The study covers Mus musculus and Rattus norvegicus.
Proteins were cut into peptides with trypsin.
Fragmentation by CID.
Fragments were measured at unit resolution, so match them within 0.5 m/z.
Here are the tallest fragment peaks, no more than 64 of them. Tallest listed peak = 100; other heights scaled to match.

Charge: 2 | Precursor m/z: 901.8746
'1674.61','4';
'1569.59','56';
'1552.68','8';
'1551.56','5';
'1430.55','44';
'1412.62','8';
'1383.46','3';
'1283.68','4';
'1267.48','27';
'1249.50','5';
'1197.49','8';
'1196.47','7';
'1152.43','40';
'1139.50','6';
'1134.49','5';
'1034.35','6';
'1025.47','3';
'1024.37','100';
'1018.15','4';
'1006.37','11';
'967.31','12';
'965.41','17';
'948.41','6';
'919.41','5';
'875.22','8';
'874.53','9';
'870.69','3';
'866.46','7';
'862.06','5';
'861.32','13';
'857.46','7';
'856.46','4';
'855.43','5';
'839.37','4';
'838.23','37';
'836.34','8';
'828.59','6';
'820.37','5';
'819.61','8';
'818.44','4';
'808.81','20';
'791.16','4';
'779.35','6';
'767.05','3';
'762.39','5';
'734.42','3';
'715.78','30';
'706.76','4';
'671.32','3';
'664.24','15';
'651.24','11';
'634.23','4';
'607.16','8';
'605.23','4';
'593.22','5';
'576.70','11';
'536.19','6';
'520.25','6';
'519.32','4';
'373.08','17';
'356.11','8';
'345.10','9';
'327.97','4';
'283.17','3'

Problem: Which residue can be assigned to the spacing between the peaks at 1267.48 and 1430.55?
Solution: The two peaks differ by 163.07; this matches tyrosine (Y), residue mass 163.06.

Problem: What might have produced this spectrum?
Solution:
1. WWYDKGEC(pam)GSGGGDSK (prob. 90%)

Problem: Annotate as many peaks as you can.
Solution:
520.25,y6
607.16,y7
664.24,y8
838.23,y9
967.31,y10
1024.37,y11
1152.43,y12
576.70,y12²⁺
1267.48,y13
1430.55,y14
715.78,y14²⁺
808.81,y15²⁺
373.08,b2
536.19,b3
651.24,b4
779.35,b5
836.34,b6
965.41,b7
1139.50,b8
1196.47,b9
1569.59,b14
1006.37,y11-H2O
1134.49,y12-H2O
1249.50,y13-H2O
1412.62,y14-H2O
706.76,y14-H2O²⁺
356.11,b2-NH3
762.39,b5-NH3
818.44,b6-H2O
948.41,b7-NH3
1551.56,b14-H2O
1552.68,b14-NH3
345.10,a2
839.37,y9 isotope
1025.47,y11 isotope

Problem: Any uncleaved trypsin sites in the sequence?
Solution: It contains 1, located after K5.

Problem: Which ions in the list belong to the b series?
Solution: b2, b3, b4, b5, b6, b7, b8, b9 and b14.

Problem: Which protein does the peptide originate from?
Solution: Glutamate receptor 2 (Gria2, P23819, Mus musculus), residues 787 to 802; it is shared, with other genes numbering 6.

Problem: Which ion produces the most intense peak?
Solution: The peak at m/z 1024.37 is assigned to y11, which represents the last 11 residues (GECGSGGGDSK), charge 1+.